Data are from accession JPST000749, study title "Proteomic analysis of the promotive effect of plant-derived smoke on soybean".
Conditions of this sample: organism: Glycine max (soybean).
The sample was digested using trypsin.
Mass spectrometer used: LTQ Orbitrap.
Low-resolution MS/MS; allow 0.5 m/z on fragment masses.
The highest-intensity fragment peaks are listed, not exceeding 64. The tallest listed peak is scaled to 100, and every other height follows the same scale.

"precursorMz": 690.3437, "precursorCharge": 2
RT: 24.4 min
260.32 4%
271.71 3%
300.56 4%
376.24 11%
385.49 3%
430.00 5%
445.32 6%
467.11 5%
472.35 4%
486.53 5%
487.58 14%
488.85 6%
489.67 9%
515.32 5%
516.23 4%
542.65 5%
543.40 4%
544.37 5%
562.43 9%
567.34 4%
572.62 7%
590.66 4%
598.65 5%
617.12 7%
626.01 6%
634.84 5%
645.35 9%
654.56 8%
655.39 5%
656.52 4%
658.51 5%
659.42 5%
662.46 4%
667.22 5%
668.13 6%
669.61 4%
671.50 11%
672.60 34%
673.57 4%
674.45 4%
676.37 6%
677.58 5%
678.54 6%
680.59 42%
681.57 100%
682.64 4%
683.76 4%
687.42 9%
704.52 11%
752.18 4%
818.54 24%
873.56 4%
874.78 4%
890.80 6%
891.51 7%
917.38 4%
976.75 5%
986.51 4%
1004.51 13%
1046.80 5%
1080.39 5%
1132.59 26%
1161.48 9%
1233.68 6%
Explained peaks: 376.24 (y3), 704.52 (y6), 818.54 (y7), 1161.48 (y10), 562.43 (b5), 676.37 (b6), 891.51 (b8), 1004.51 (b9), 1132.59 (b10), 1233.68 (b11), 472.35 (y4-NH3), 687.42 (y6-NH3), 445.32 (b4-H2O), 544.37 (b5-H2O), 986.51 (b9-H2O), 681.57 (prec-H2O 2+)
Best hit: AFDEVNSQLQTK
Confidence in the match: 0.99
Calculated mass: 1378.6729 Da
Precursor mass error: -0.0 ppm
Cleavages seen: 7 of 11
Observed mass: 1378.673 Da
Order not shown by the fragments: A1-F2, D3-V5, S7-Q8